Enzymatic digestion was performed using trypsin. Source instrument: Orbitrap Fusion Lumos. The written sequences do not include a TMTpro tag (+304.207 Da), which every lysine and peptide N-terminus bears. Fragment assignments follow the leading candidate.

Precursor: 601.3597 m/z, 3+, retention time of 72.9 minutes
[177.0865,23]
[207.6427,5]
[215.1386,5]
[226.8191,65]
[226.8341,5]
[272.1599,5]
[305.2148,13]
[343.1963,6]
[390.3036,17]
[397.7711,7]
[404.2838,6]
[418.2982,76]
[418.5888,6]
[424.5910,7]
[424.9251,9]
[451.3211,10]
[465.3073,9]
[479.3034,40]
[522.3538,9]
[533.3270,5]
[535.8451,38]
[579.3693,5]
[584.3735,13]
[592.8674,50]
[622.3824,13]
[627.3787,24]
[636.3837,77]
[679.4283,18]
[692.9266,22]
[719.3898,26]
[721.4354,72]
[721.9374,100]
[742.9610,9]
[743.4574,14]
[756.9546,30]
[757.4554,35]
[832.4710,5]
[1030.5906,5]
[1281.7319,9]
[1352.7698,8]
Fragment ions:
177.0865  y(2) +TG
397.7711  b(2)²⁺ +KG
479.3034  b(3)²⁺ +Y
535.8451  b(4)²⁺ +I
592.8674  b(5)²⁺ +N
636.3837  b(6)²⁺ +S
692.9266  b(7)²⁺ +L
721.4354  b(8)²⁺ +G
756.9546  b(9)²⁺ +A
272.1599  y(3)-H2O
343.1963  y(4)-H2O
627.3787  b(6)-H2O²⁺
215.1386  int LT
305.2148  cleaved tag
721.9374  b(8)²⁺ iso1
757.4554  b(9)²⁺ iso1
Sequence: KGYINSLGALTG
How sure: 99%
Mods: only the fixed ones | Molecular formula: C69[13C]14H138N16[15N]4O23 | Monoisotopic mass: 1801.0595 Da | Precursor error: -1.2 ppm | Explained intensity: 61% | Backbone bonds with an ion: 9 of 11 | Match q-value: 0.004 | Observed mass: 1801.057 Da | Peptide ends: one end was not made by the enzyme